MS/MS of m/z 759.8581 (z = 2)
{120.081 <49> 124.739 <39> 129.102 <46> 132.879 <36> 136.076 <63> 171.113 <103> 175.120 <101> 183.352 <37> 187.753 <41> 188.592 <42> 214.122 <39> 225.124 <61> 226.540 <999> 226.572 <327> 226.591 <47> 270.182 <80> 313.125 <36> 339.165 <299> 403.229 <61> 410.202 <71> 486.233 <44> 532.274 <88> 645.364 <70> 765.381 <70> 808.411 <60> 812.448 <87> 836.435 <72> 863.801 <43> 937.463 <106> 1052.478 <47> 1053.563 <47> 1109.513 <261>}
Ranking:
1) (-17.03)-QLNAGDEYIELDR 0.99
Matched intensity: 36%; Bond coverage: 10 of 12
Assigned peaks: 175.120: y1; 403.229: y3; 532.274: y4; 645.364: y5; 808.411: y6; 937.463: y7; 1052.478: y8; 1109.513: y9; 225.124: b2; 339.165: b3; 410.202: b4; 136.076: Y immonium

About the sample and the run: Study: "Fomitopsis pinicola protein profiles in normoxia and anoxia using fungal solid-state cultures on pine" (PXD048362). Species of origin: Fomitopsis pinicola. Cleaved with trypsin. Instrument | Orbitrap Exploris 480.